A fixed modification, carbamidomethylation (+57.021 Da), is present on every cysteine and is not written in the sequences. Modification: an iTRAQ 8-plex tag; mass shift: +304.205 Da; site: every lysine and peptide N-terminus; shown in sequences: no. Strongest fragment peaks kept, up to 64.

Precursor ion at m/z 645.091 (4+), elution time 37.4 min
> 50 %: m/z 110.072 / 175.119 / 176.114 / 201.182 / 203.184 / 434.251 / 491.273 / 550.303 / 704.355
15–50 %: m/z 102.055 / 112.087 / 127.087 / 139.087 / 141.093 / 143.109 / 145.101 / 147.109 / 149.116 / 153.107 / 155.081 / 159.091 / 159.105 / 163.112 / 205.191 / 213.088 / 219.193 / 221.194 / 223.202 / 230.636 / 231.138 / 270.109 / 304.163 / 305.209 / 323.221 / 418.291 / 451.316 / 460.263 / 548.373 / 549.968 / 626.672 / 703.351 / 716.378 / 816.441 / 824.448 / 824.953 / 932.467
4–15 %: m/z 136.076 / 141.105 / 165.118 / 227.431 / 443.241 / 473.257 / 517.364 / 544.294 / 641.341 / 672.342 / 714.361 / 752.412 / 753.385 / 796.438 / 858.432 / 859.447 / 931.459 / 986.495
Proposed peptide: EGPDLDGPGKEWLDRER
Reliability: very high, 99%
PTMs: only the fixed ones
Formula: C98[13C]14H177N31[15N]2O36
Theoretical neutral mass: 2576.3444 Da
Backbone bonds with an ion: 8 of 16
Observed mass: 2576.335 Da
Residues whose order the peaks leave open: P3-D4, G7-D14
Fragment matches: immonium E (102.055) | immonium R-NH3 (112.087) | immonium W (159.091) | y1 (175.119) | y3 2+ (230.636) | GPD internal (270.109) | y2 (304.163) | b1 (434.251) | y3-NH3 (443.241) | y3 (460.263) | b2-H2O (473.257) | b2 (491.273) | b4 (703.351) | b5 (816.441) | b6 (931.459) | y14-H2O 2+ (986.495)

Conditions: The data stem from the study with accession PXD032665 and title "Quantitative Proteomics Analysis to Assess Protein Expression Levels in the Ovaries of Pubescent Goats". In terms of species, the sample is from Capra hircus. The protease here was trypsin. The mass spectrometer was Q Exactive HF.